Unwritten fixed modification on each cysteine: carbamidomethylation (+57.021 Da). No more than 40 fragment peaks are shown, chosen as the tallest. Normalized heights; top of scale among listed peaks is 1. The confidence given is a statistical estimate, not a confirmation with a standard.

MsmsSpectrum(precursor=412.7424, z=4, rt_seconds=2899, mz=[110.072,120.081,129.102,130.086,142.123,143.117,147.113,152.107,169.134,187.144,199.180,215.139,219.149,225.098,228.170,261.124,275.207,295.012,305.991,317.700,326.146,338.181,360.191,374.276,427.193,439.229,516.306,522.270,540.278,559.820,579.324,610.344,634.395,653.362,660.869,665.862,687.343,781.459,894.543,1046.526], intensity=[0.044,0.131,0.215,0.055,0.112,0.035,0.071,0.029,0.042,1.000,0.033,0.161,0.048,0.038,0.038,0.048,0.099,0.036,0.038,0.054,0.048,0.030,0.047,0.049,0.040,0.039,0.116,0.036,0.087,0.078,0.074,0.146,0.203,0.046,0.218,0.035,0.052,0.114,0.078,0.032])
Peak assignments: {"imm H": 110.072, "imm F": 120.081, "y1-H2O": 129.102, "y1-NH3": 130.086, "y1": 147.113, "a2": 187.144, "b2": 215.139, "internal SH": 225.098, "internal VK": 228.170, "internal PY": 261.124, "y2": 275.207, "y5^2+": 317.700, "internal TSH": 326.146, "internal SHL": 338.181, "internal PYV": 360.191, "y3": 374.276, "internal TTSH": 427.193, "internal TSHL": 439.229, "y8^2+": 516.306, "y9^2+": 559.820, "y10^2+": 610.344, "y5": 634.395, "y11^2+": 660.869, "y6": 781.459, "y7": 894.543}
Likeliest peptide: TILTTSHLFPYVKK
How sure: 0.99
Modified residues: none | Precursor error: +0.6 ppm | Source protein: Dedicator of cytokinesis protein 10 (DOCK10, Q96BY6) | Protein positions: 2001-2014 | Protein's organism: Homo sapiens | Precursor neutral mass: 1646.940 Da | Residues the ladder does not order: T1-I2, P10-Y11

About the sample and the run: Sample: Homo sapiens. The protein sample was treated with trypsin for digestion. Spectra were acquired by HCD fragmentation.